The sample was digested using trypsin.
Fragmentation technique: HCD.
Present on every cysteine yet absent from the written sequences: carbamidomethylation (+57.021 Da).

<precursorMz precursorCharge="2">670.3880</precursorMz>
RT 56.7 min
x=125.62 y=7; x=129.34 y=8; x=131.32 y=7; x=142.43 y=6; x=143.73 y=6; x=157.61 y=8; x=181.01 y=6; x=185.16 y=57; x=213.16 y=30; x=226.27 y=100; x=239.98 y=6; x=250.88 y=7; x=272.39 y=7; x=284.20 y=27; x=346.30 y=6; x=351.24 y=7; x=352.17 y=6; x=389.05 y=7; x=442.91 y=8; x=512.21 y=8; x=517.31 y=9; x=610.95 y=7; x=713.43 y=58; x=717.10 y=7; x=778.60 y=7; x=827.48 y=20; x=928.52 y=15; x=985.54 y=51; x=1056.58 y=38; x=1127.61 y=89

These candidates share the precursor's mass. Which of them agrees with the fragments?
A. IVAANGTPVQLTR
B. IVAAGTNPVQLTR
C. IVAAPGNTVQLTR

Answer: B (IVAAGTNPVQLTR).

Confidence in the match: secure, 99%
Fragment annotation:
m/z 517.31: y4
m/z 713.43: y6
m/z 827.48: y7
m/z 928.52: y8
m/z 985.54: y9
m/z 1056.58: y10
m/z 1127.61: y11
m/z 213.16: b2
m/z 284.20: b3
m/z 185.16: a2